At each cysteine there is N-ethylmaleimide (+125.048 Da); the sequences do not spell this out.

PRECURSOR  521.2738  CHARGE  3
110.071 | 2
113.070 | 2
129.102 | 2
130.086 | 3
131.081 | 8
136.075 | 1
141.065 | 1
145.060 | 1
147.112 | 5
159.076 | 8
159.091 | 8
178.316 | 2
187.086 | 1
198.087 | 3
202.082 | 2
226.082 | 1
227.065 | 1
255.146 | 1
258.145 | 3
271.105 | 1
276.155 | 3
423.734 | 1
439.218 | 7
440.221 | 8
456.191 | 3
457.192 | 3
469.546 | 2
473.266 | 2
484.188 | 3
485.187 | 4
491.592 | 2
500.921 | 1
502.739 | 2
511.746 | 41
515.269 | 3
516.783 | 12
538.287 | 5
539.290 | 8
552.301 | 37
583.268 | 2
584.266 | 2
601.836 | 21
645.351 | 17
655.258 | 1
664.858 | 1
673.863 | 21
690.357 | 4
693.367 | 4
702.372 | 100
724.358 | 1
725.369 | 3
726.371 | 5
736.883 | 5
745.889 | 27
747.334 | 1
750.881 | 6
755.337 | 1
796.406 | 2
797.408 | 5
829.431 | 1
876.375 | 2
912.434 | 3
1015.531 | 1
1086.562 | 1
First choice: ASGGSVASVRPFSSPR (high, 99%)
Mass error: -0.8 ppm
Explained intensity: 65%
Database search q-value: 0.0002
Source protein: BY PROTMAP: gi|472587293|gb|EMS24792.1| Rho guanyl-nucleotide exchange factor [Rhodosporidium toruloides NP11] gi|647401220|emb|CDR47302.1| RHTO0S14e01948g1_1 [Rhodosporidium toruloides] (FGENESH: predicted gene_2.580, A0A0K3CAI0)
Observed mass: 1560.800 Da
Explained peaks:
110.071 | 2 "unknown"
113.070 | 2 "unknown"
129.102 | 2 "unknown"
130.086 | 3 "unknown"
131.081 | 8 "a(2)"
136.075 | 1 "unknown"
141.065 | 1 "b(2)-H2O"
145.060 | 1 "int SG"
147.112 | 5 "unknown"
159.076 | 8 "b(2)"
159.091 | 8 "unknown"
178.316 | 2 "unknown"
187.086 | 1 "unknown"
198.087 | 3 "b(3)-H2O"
202.082 | 2 "int SGG"
226.082 | 1 "unknown"
227.065 | 1 "unknown"
255.146 | 1 "y(2)-NH3"
258.145 | 3 "int SVA"
271.105 | 1 "unknown"
276.155 | 3 "unknown"
423.734 | 1 "y(7)(2+)"
439.218 | 7 "unknown"
440.221 | 8 "unknown"
456.191 | 3 "unknown"
457.192 | 3 "unknown"
469.546 | 2 "unknown"
473.266 | 2 "y(8)(2+)"
484.188 | 3 "unknown"
485.187 | 4 "unknown"
491.592 | 2 "unknown"
500.921 | 1 "unknown"
502.739 | 2 "unknown"
511.746 | 41 "unknown"
515.269 | 3 "p-H2O(3+)"
516.783 | 12 "y(9)(2+)"
538.287 | 5 "unknown"
539.290 | 8 "unknown"
552.301 | 37 "y(10)(2+)"
583.268 | 2 "unknown"
584.266 | 2 "unknown"
601.836 | 21 "y(11)(2+)"
645.351 | 17 "y(12)(2+)"
655.258 | 1 "unknown"
664.858 | 1 "y(13)-H2O(2+)"
673.863 | 21 "y(13)(2+)"
690.357 | 4 "y(6)"
693.367 | 4 "y(14)-H2O(2+)"
702.372 | 100 "y(14)(2+)"
724.358 | 1 "unknown"
725.369 | 3 "unknown"
726.371 | 5 "unknown"
736.883 | 5 "y(15)-H2O(2+)"
745.889 | 27 "y(15)(2+)"
747.334 | 1 "unknown"
750.881 | 6 "unknown"
755.337 | 1 "unknown"
796.406 | 2 "unknown"
797.408 | 5 "unknown"
829.431 | 1 "y(7)-NH3"
876.375 | 2 "unknown"
912.434 | 3 "unknown"
1015.531 | 1 "y(9)-NH3"
1086.562 | 1 "y(10)-NH3"

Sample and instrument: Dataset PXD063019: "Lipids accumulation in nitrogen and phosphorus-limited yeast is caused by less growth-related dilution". Species listed for the study: Yarrowia lipolytica and Rhodotorula toruloides. Sample details: strain: IFO0880; material: cells; method: label-free data-dependent acquisition, Orbitrap Fusion Lumos. The proteins underwent trypsin digestion. The peptide ions were fragmented by HCD.